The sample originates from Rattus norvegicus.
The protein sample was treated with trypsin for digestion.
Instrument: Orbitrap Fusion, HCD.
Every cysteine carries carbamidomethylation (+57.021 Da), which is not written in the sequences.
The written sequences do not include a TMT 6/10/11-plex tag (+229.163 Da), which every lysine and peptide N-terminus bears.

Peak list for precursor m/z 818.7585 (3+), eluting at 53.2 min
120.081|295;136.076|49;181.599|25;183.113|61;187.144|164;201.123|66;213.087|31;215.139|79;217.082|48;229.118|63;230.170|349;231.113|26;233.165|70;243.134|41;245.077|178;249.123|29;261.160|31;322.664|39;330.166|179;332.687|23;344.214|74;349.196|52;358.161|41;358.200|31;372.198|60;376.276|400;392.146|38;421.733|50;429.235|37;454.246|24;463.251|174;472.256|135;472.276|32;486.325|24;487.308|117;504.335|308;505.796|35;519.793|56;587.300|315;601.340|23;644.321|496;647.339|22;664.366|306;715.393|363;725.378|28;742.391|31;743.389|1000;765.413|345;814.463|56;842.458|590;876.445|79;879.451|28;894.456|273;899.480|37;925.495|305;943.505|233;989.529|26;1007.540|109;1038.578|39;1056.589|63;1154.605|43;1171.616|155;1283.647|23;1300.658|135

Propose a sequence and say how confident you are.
{"NQDGVVTIDEFLETCQK": "almost certain, 99%"}

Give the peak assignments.
- imm F, 120.081
- VT-H2O internal, 183.113
- TI-CO internal, 187.144
- VT internal, 201.123
- TI internal, 215.139
- DE-CO internal, 217.082
- ID internal, 229.118
- cleaved tag, 230.170
- FL-CO internal, 233.165
- LE internal, 243.134
- DE internal, 245.077
- FL internal, 261.160
- TID internal, 330.166
- y(3)^2, 332.687
- b(1), 344.214
- IDE internal, 358.161
- y(1), 376.276
- DEF internal, 392.146
- VTID internal, 429.235
- b(2), 472.276
- y(2)-H2O, 486.325
- y(2)-NH3, 487.308
- y(2), 504.335
- b(3), 587.300
- b(4), 644.321
- y(3)-NH3, 647.339
- y(3), 664.366
- a(5), 715.393
- b(5)-H2O, 725.378
- b(5), 743.389
- y(4), 765.413
- a(6), 814.463
- b(6), 842.458
- y(5)-H2O, 876.445
- y(5), 894.456
- b(7)-H2O, 925.495
- b(7), 943.505
- y(6)-H2O, 989.529
- y(6), 1007.540
- b(8)-H2O, 1038.578
- b(8), 1056.589
- y(7), 1154.605
- b(9), 1171.616
- y(8), 1283.647
- b(10), 1300.658

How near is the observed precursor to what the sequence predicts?
The error is +0.9 ppm relative to the theoretical m/z of 818.7577.

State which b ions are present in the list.
b1, b2, b3, b4, b5, b6, b7, b8, b9 and b10.

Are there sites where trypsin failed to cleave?
It has none.

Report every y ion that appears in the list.
y1, y2, y3, y4, y5, y6, y7 and y8.